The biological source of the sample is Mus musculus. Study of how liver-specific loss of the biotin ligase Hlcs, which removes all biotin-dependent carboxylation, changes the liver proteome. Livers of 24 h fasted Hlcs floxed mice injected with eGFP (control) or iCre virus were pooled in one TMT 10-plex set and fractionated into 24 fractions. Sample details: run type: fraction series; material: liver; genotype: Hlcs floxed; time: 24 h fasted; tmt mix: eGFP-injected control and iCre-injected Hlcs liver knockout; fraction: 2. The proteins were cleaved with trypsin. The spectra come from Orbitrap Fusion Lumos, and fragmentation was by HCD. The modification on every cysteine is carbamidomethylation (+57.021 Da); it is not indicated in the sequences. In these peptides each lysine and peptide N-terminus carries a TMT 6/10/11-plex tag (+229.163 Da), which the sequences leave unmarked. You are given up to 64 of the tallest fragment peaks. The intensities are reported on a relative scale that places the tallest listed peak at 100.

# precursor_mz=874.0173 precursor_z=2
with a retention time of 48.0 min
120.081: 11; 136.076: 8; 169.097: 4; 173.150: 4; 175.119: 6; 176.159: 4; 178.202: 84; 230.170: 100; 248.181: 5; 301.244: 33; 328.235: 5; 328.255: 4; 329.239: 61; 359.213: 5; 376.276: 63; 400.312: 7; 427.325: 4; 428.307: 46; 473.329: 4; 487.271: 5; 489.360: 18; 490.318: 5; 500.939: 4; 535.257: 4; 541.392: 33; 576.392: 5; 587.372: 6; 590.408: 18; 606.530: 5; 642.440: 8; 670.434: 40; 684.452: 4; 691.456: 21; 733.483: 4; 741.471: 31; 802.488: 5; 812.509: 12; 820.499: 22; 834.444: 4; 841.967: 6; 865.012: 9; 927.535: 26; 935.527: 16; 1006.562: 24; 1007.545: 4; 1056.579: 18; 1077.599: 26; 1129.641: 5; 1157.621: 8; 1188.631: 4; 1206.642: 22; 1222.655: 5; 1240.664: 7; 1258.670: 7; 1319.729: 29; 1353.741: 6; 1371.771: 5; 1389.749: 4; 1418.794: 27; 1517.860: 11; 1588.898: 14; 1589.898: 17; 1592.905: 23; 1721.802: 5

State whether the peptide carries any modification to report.
No, none.

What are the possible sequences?
VVLEAADETTLK - confident

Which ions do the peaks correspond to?
y1	376.276
y2	489.360
y3	590.408
y4	691.456
y5	820.499
y6	935.527
y7	1006.562
y8	1077.599
y9	1206.642
y10	1319.729
y11	1418.794
b1	329.239
b2	428.307
b3	541.392
b4	670.434
b5	741.471
b6	812.509
b7	927.535
b8	1056.579
b9	1157.621
b10	1258.670
y5-H2O	802.488
y9-H2O	1188.631
b10-H2O	1240.664
b11-H2O	1353.741
a1	301.244
a2	400.312
a4	642.440
prec-H2O^2+	865.012
intact tag	230.170

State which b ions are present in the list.
b1, b2, b3, b4, b5, b6, b7, b8, b9 and b10.

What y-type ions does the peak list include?
y1, y2, y3, y4, y5, y6, y7, y8, y9, y10 and y11.

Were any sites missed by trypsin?
None present.

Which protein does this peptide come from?
Putative peptidyl-tRNA hydrolase PTRHD1 (Ptrhd1, D3Z4S3), residues 81 to 92.